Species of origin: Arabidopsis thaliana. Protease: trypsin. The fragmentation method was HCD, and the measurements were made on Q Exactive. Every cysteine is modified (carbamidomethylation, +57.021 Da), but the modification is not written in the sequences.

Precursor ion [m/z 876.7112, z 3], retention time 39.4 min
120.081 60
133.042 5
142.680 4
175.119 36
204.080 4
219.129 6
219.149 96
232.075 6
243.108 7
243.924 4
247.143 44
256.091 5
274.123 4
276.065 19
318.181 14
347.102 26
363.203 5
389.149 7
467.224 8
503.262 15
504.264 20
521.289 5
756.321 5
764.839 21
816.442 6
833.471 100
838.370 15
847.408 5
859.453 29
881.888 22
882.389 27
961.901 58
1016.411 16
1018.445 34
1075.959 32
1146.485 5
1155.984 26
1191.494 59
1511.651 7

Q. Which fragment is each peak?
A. y1 +R at 175.119; y3 +YE at 467.224; y7 at 1016.411; y11^2 at 764.839; y12^2 +F at 838.370; y13^2 +S at 881.888; y14^2 +C at 961.901; y15^2 +I at 1018.445; y16^2 +D at 1075.959; y17^2 +C at 1155.984; y18^2 +A at 1191.494; b2 +FV at 247.143; b3 +A at 318.181; y11-17 at 1511.651; y11-17^2 at 756.321; a2 at 219.149; int. AC-28 at 204.080; int. AC at 232.075; int. IC at 274.123; int. CD at 276.065; int. ACD at 347.102; int. CDI at 389.149; imm F at 120.081; imm C(cam) at 133.042; y13^2 M+1 at 882.389

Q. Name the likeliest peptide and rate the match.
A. FVACDICSFPVCRPCYEYER - confident

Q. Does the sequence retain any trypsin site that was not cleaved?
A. None.